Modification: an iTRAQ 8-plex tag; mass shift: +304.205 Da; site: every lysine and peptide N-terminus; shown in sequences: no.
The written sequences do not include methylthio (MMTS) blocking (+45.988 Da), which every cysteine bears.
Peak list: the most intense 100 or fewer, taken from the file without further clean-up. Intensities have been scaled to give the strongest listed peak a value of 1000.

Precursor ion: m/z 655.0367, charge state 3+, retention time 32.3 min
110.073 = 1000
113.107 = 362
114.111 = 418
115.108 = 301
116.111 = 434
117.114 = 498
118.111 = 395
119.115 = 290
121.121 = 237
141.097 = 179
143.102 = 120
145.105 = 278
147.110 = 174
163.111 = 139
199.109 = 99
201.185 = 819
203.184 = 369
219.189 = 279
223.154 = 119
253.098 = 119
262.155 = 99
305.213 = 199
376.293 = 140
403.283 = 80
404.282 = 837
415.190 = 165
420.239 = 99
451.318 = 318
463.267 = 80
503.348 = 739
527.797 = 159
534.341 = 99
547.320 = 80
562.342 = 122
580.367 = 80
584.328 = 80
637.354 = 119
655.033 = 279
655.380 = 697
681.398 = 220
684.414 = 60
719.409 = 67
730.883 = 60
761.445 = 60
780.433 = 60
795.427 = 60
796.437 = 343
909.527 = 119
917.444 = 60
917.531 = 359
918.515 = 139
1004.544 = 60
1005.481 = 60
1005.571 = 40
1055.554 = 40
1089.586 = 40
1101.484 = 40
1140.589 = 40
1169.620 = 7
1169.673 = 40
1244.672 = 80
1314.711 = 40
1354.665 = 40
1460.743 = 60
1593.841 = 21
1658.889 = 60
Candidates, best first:
1. VVPTTDHIDTEK (prob. 0.99)
Theoretical neutral mass: 1962.0883 Da; Cleavages seen: 8 of 11; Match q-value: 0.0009; From protein: TIP41-like protein (TIPRL, O75663); Location: 129-140; Taxon: Homo sapiens; Observed mass: 1962.088 Da
Marked peaks: 110.073 [Imm-H], 113.107 [tag reporter], 114.111 [tag reporter], 115.108 [tag reporter], 116.111 [tag reporter], 117.114 [tag reporter], 118.111 [tag reporter], 119.115 [tag reporter], 121.121 [tag reporter], 199.109 [internal PT], 305.213 [intact tag], 376.293 [a1], 404.282 [b1], 451.318 [y1], 503.348 [b2], 527.797 [b7^2+], 562.342 [y2-H2O], 580.367 [y2], 584.328 [b8^2+], 655.033 [parent^3+], 681.398 [y3], 730.883 [y10^2+], 796.437 [y4], 909.527 [y5], 917.531 [b6], 1460.743 [y10]

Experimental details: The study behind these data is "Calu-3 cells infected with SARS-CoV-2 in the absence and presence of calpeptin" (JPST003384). The material is from Homo sapiens. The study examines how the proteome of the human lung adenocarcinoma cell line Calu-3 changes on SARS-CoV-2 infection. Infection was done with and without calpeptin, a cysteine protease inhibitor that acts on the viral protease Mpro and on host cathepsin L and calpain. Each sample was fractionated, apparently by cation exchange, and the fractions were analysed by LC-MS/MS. The sample: strain: Calu-3; material: cells. Digestion was done with trypsin. MS/MS acquired on TripleTOF 5600.